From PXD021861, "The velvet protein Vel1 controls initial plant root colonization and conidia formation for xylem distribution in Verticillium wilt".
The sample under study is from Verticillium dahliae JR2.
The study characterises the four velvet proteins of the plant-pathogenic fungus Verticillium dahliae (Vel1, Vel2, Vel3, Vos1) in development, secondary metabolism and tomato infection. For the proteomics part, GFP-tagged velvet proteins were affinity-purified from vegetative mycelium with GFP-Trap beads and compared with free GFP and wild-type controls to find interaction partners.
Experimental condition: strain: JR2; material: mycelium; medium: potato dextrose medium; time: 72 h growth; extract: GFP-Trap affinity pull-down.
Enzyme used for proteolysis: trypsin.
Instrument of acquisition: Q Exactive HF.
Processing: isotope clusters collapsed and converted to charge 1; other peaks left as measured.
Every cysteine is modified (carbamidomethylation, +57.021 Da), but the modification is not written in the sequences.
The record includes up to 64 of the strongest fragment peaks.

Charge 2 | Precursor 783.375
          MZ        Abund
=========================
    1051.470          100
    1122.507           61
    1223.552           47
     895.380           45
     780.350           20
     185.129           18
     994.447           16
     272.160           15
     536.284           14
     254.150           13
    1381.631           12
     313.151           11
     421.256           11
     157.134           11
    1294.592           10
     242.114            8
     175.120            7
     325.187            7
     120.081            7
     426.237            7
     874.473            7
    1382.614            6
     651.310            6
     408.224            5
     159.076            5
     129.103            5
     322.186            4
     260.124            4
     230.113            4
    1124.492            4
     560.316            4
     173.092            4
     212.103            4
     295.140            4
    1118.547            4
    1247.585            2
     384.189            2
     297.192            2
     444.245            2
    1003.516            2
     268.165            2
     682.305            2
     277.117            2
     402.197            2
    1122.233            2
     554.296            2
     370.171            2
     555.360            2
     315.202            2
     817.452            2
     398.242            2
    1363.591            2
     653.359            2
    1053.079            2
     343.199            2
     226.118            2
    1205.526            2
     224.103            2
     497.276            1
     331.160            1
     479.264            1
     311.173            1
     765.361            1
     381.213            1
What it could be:
1. LASATAGVDEDDVFR (99%)
Intensity explained: 84%; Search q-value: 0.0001; Source protein: Uncharacterized protein (BJF96_g4304, A0A2J8DH94); Residues: 144-158; Species: Verticillium dahliae; Measured neutral mass: 1564.735 Da; Order not fixed by the main ion series: L1-A2
Labelled peaks: y9 1051.470 | y10 1122.507 | y11 1223.552 | y7 895.380 | y6 780.350 | b2 185.129 | y8 994.447 | b3 272.160 | y4 536.284 | b3-H2O 254.150 | y13 1381.631 | y3 421.256 | a2 157.134 | y12 1294.592 | internal SAT-H2O 242.114 | y1 175.120 | b4-H2O 325.187 | immonium F 120.081 | b5-H2O 426.237 | y5 651.310 | internal AS 159.076 | y2 322.186 | internal SAT 260.124 | internal ASA 230.113 | internal AT 173.092 | internal ASA-H2O 212.103 | b5 444.245 | y13-H2O^2 682.305 | b7-H2O 554.296 | a4 315.202 | b8-H2O 653.359 | b4 343.199 | b6-H2O 497.276 | internal ASAT 331.160